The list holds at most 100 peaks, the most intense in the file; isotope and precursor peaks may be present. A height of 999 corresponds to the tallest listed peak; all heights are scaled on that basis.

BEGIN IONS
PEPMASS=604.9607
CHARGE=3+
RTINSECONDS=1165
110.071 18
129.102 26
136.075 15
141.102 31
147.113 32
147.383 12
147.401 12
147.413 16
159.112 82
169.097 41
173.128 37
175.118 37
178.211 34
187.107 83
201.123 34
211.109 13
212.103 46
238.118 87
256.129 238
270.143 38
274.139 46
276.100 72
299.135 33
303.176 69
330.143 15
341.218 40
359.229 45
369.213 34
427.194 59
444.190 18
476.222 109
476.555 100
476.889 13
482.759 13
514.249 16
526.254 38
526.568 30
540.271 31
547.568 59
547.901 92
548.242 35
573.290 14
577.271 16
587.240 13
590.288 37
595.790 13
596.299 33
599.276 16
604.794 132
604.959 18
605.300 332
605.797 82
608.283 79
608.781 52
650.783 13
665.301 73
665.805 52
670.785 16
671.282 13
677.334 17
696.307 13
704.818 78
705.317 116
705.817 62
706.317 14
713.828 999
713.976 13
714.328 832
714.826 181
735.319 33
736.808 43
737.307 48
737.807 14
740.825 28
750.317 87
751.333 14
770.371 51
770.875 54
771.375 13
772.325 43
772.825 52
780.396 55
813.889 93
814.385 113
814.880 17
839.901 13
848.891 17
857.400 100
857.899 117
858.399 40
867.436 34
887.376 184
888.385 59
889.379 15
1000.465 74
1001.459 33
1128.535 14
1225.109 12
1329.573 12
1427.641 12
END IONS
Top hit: VSSLPNSQIHC(+57.02)SAEQR, almost certain
Elemental formula: C73H121N25O27S; Theoretical neutral mass: 1811.8584 Da; Precursor mass error: +1.0 ppm; Intensity explained: 69%; Bonds covered: 13 of 15; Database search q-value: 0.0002
Fragment annotation:
110.071 H immonium
159.112 a2
169.097 b2-18
173.128 int SL-28
175.118 y1
187.107 b2
201.123 int SL
212.103 int PN
256.129 b3-18
274.139 b3
299.135 int PNS
303.176 y2
330.143 int NSQ
369.213 b4-18
427.194 int PNSQ
444.190 y7^2+
540.271 int PNSQI
590.288 y5
599.276 precursor-17^3+
604.959 precursor^3+
608.283 y10^2+
608.781 y10^2+ 13C
665.301 y11^2+
665.805 y11^2+ 13C
677.334 int PNSQIH
704.818 y12-18^2+
705.317 y12-17^2+
705.817 y12-17^2+ 13C
706.317 y12-17^2+ 13C2
713.828 y12^2+
714.328 y12^2+ 13C
714.826 y12^2+ 13C2
750.317 y6
770.371 y13^2+
770.875 y13^2+ 13C
771.375 y13^2+ 13C2
813.889 y14^2+
814.385 y14^2+ 13C
814.880 y14^2+ 13C2
848.891 y15-17^2+
857.400 y15^2+
857.899 y15^2+ 13C
858.399 y15^2+ 13C2
887.376 y7
888.385 y7 13C
889.379 y7 13C2
1000.465 y8
1001.459 y8 13C
1128.535 y9
1329.573 y11

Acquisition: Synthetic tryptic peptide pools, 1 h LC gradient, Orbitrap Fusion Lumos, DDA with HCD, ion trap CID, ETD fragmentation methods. The sample: run type: standard; material: synthetic tryptic peptide pool. Fragmented by HCD. No biological sample was used; the peptides were synthesised.